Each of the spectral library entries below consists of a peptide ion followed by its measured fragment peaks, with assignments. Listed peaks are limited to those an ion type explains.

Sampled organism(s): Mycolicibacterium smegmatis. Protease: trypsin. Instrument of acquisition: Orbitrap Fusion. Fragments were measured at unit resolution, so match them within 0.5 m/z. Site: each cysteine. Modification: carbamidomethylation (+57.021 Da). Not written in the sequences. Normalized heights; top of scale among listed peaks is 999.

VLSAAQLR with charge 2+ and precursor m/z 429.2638
157.10 : 29 y1-H2O
158.15 : 53 y1-NH3
175.15 : 227 y1
185.14 : 611 a2
213.15 : 139 b2
282.11 : 33 b3-H2O
288.17 : 45 y2
399.26 : 40 y3-NH3
416.23 : 31 y3
470.26 : 29 y4-NH3
487.34 : 182 y4
488.34 : 30 y4 isotope
558.35 : 129 y5
559.26 : 47 y5 isotope
627.39 : 28 y6-H2O
645.38 : 999 y6
646.33 : 311 y6 isotope
655.47 : 90 a7
758.49 : 116 y7
759.51 : 52 y7 isotope
Confidence: near certain